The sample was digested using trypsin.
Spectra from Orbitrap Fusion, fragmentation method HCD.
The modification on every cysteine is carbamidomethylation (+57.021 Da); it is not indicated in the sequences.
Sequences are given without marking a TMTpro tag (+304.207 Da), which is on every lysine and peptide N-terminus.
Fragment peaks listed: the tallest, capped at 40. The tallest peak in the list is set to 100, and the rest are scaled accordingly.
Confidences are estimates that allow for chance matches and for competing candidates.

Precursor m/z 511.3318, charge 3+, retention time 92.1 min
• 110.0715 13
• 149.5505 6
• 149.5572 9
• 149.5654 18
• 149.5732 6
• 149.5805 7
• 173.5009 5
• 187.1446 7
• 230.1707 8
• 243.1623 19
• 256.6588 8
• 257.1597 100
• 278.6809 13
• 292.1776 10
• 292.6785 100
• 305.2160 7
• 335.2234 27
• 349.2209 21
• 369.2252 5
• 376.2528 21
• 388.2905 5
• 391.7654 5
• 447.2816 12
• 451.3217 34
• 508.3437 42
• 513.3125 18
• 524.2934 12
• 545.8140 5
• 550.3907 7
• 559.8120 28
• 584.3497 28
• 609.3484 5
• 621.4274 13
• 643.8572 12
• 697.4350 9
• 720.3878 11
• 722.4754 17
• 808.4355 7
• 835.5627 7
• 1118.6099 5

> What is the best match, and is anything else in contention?
AHAIITLGK (confidence 99%)

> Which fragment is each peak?
H immonium = 110.0715; b2++ = 257.1597; b3++ = 292.6785; intact tag = 305.2160; b4++ = 349.2209; b1 = 376.2528; b6-H2O++ = 447.2816; y1 = 451.3217; y2 = 508.3437; b2 = 513.3125; b3 = 584.3497; y3 = 621.4274; b4 = 697.4350; y4 = 722.4754; y5 = 835.5627

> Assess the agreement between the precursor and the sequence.
theoretical_mz=511.3320; error=-0.5 ppm.

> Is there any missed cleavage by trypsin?
There are none.

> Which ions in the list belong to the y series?
y1, y2, y3, y4 and y5.

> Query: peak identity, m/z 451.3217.
The ion observed at m/z 451.3217 is y1. It represents the last residue (K), charge 1+.